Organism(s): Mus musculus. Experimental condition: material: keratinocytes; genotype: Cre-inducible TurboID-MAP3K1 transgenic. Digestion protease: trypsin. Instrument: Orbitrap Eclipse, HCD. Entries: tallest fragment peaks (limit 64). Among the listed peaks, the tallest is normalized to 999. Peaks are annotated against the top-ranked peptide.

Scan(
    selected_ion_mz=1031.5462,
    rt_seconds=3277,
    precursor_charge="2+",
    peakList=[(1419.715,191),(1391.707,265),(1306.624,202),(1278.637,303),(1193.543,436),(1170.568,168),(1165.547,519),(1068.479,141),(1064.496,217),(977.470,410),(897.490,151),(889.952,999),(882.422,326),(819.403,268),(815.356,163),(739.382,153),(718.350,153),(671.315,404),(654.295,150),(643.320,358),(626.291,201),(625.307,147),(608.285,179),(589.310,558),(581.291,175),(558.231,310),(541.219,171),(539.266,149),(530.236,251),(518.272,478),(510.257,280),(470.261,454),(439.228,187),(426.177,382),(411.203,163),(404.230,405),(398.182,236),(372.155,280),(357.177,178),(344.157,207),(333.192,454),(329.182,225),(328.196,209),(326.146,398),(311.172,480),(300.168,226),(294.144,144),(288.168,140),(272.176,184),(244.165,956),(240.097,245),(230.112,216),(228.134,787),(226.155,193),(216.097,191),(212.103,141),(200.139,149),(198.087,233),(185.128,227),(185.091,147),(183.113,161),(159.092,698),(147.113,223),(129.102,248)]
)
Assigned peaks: y1 = 147.113, y2 = 244.165, y4 = 470.261, y7 = 897.490, y10 = 1170.568, y16^2 = 889.952, b2 = 185.128, y1-H2O = 129.102, y2-H2O = 226.155, y5-NH3 = 581.291, PPSLD internal = 510.257, imm W = 159.092
Likeliest peptide: LAVPPSLDVSADWLQPEPK (90%)
Modifications: none
Monoisotopic mass: 2061.0783 Da
Share of listed intensity explained: 26%
Bond coverage: 7 of 18
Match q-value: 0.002
Protein match: MICAL-like protein 2 (Micall2, Q3TN34)
Observed mass: 2061.078 Da